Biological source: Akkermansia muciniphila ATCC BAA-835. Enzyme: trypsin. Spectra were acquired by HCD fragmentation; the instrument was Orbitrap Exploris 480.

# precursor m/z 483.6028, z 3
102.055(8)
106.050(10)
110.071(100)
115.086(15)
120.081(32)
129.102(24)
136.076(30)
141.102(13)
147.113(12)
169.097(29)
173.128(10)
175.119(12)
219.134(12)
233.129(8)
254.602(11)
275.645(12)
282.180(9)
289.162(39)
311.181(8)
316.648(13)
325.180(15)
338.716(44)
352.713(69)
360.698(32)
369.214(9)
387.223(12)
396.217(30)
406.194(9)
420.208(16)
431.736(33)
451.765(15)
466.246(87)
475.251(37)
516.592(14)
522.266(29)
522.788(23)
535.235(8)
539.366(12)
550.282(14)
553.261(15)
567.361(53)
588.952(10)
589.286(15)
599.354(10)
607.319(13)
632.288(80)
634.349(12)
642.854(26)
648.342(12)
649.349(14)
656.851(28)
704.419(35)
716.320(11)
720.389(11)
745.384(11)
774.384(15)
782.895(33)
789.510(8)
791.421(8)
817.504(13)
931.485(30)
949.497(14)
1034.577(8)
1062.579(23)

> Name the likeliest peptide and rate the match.
RHGQAVAAASLPALS, probability 99%

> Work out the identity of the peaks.
106.050 [y1], 219.134 [y2], 387.223 [y4], 550.282 [b5], 275.645 [b5^2], 649.349 [b6], 325.180 [b6^2], 720.389 [b7], 360.698 [b7^2], 791.421 [b8], 396.217 [b8^2], 431.736 [b9^2], 949.497 [b10], 475.251 [b10^2], 1062.579 [b11], 369.214 [y4-H2O], 931.485 [b10-H2O], 466.246 [b10-H2O^2], 522.788 [b11-H2O^2], 607.319 [b13-NH3^2], 1034.577 [a11], 282.180 [internal LPA], 110.071 [immonium H]
Another precursor seems to contribute: PRLSIHLPDGSEK, 3+, precursor 483.60. Ions: 147.113 [y1], 420.208 [y4], 535.235 [y5], 567.361 [b5], 632.288 [y6], 704.419 [b6], 817.504 [b7]